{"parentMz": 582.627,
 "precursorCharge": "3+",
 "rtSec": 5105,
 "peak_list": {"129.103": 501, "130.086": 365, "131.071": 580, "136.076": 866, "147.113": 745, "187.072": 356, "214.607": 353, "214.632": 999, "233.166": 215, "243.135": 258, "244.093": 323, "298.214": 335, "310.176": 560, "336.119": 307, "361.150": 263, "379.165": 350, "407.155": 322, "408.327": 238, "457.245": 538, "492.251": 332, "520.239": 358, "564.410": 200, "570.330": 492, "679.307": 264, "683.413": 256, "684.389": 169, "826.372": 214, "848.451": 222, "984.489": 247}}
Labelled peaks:
147.113: y1
310.176: y2
457.245: y3
570.330: y4
683.413: y5
187.072: b2
244.093: b3
407.155: b4
520.239: b5
129.103: y1-18
130.086: y1-17
243.135: internal-IE
336.119: internal-DGY
136.076: Y immonium
Plausible peptides:
  ADGYIIEGDELLFYK (0.99)
Mods: none; Molecular formula: C82H120N16O26; Monoisotopic mass: 1744.8560 Da; Measured neutral mass: 1744.859 Da; Residues the ladder does not order: A1-D2, I6-E10

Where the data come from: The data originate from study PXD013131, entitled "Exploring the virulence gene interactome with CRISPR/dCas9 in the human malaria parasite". Material from Plasmodium falciparum 3D7 was analysed. Experimental condition: strain: 3D7. Protease used: trypsin. The measurements used Q Exactive HF-X as the mass spectrometer and HCD for fragmentation.